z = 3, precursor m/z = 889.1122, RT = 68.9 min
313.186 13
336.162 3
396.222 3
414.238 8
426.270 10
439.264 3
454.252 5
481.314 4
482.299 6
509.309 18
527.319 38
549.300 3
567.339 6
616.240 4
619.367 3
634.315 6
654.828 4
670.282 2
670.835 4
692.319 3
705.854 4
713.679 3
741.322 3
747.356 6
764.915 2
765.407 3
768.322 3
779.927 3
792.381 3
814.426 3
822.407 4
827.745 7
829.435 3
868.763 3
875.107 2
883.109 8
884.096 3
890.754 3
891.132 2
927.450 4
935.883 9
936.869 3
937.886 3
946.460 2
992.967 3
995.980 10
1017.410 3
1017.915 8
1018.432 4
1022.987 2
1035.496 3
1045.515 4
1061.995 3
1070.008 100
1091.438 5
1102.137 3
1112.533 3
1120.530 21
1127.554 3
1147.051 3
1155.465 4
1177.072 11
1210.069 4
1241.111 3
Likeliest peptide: LAQLTPGMSGADLANIC(cam)NEAALHAAR, 90%
Modified residues: carbamidomethylation on C17; Elemental formula: C111H185N35O37S2; Precursor mass error: +1.3 ppm; Intensity explained: 59%; Cleavages seen: 10 of 25; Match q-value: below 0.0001; Neutral mass: 2664.315 Da
Peak annotations:
313.186 13 b3
336.162 3 ?
396.222 3 ?
414.238 8 int AQLT
426.270 10 b4
439.264 3 ?
454.252 5 y4
481.314 4 ?
482.299 6 ?
509.309 18 b5-H2O
527.319 38 b5
549.300 3 ?
567.339 6 y5
616.240 4 ?
619.367 3 ?
634.315 6 ?
654.828 4 ?
670.282 2 ?
670.835 4 ?
692.319 3 ?
705.854 4 y13²⁺
713.679 3 ?
741.322 3 ?
747.356 6 ?
764.915 2 ?
765.407 3 ?
768.322 3 ?
779.927 3 ?
792.381 3 ?
814.426 3 ?
822.407 4 ?
827.745 7 ?
829.435 3 ?
868.763 3 ?
875.107 2 ?
883.109 8 prec-H2O³⁺
884.096 3 ?
890.754 3 ?
891.132 2 ?
927.450 4 y18²⁺
935.883 9 ?
936.869 3 ?
937.886 3 ?
946.460 2 ?
992.967 3 y19²⁺
995.980 10 ?
1017.410 3 ?
1017.915 8 ?
1018.432 4 ?
1022.987 2 ?
1035.496 3 ?
1045.515 4 ?
1061.995 3 ?
1070.008 100 y21²⁺
1091.438 5 ?
1102.137 3 ?
1112.533 3 y10
1120.530 21 y22²⁺
1127.554 3 ?
1147.051 3 ?
1155.465 4 ?
1177.072 11 y23²⁺
1210.069 4 ?
1241.111 3 y24²⁺

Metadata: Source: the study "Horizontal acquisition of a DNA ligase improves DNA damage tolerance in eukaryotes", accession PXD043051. Sampled organism(s): Adineta vaga. Sample conditions: material: whole animal soluble protein extract. Peptides were produced with trypsin as the protease. The measurements were made on timsTOF Pro.